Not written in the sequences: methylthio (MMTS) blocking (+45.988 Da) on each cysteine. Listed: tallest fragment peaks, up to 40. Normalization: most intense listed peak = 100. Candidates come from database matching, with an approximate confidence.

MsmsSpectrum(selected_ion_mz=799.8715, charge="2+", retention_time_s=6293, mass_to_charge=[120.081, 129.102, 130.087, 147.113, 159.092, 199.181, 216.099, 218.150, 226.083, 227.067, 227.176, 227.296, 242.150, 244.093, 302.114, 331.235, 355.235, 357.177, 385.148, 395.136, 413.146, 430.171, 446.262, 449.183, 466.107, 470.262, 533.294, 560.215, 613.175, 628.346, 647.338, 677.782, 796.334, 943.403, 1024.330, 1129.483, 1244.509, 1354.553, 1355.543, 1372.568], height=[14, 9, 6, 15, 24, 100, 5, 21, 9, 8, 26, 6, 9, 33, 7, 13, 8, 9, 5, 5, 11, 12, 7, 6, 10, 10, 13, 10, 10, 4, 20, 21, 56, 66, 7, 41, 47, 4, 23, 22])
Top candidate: LIQDWFCNSDIAK
Assignment confidence: 99%
Competing matches: n/a
PTMs: only the fixed ones | Formula: C71H107N17O21S2 | Explained intensity: 90% | Backbone bonds with an ion: 11 of 12 | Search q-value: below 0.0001 | Measured neutral mass: 1597.728 Da | Order not fixed by the main ion series: none
Fragment annotation:
Imm-F: 120.081
y1-H2O: 129.102
y1-NH3: 130.087
y1: 147.113
Imm-W: 159.092
a2: 199.181
int(QD-CO): 216.099
y2: 218.150
b2: 227.176
int(IQ): 242.150
int(QD): 244.093
int(DW): 302.114
y3: 331.235
b3: 355.235
int(IQD): 357.177
int(QDW): 430.171
y4: 446.262
int(DWF): 449.183
int(CNSD): 466.107
b4: 470.262
y5: 533.294
y6: 647.338
y11-H2O 2+: 677.782
y7: 796.334
y8: 943.403
y9: 1129.483
y10: 1244.509
y11-H2O: 1354.553
y11-NH3: 1355.543
y11: 1372.568

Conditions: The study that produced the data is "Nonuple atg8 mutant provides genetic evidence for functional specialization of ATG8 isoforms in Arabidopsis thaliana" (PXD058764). Sample source (organism): Arabidopsis thaliana. Sample conditions: strain: Col-0; material: seedlings, 7-day-old; extract: streptavidin pull-down of biotinylated proteins, on-bead trypsin digest. Proteolytic enzyme: trypsin. Spectra were acquired by HCD fragmentation; the instrument was Orbitrap Exploris 480.